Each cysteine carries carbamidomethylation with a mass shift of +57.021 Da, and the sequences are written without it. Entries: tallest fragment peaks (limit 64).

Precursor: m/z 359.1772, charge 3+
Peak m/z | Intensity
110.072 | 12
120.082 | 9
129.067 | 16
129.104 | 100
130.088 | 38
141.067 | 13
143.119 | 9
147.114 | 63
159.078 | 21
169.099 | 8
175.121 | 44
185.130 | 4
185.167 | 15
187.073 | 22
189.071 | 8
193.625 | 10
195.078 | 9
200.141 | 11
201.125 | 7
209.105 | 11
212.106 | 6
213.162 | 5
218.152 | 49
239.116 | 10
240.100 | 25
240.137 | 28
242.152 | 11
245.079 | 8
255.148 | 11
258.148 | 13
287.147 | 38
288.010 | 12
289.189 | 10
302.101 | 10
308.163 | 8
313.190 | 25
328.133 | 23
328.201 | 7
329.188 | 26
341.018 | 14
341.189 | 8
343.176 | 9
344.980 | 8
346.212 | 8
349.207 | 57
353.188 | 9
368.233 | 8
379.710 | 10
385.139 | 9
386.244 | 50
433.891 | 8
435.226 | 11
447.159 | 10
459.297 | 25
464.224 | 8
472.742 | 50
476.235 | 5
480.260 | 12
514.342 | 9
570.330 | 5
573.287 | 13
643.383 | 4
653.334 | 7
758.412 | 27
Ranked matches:
* MGEDEKPAAK - firm, 99%
PTMs: none
Formula: C44H74N12O17S
Calculated monoisotopic mass: 1074.5016 Da
Precursor mass error: +7.6 ppm
Share of listed intensity explained: 46%
Source protein: Prefoldin subunit 2 (PFDN2, Q9UHV9)
Fragment assignments: 129.104 [y1-H2O] | 130.088 [y1-NH3] | 147.114 [y1] | 189.071 [b2] | 193.625 [y4²⁺] | 200.141 [y2-H2O] | 201.125 [y2-NH3] | 218.152 [y2] | 240.137 [internal-PAA] | 289.189 [y3] | 302.101 [internal-GED] | 313.190 [y6-H2O²⁺] | 368.233 [y4-H2O] | 379.710 [y7²⁺] | 386.244 [y4] | 435.226 [y8-H2O²⁺] | 472.742 [y9²⁺] | 514.342 [y5] | 643.383 [y6] | 758.412 [y7]

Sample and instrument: Source species: Homo sapiens. The technique used to fragment the peptides was HCD.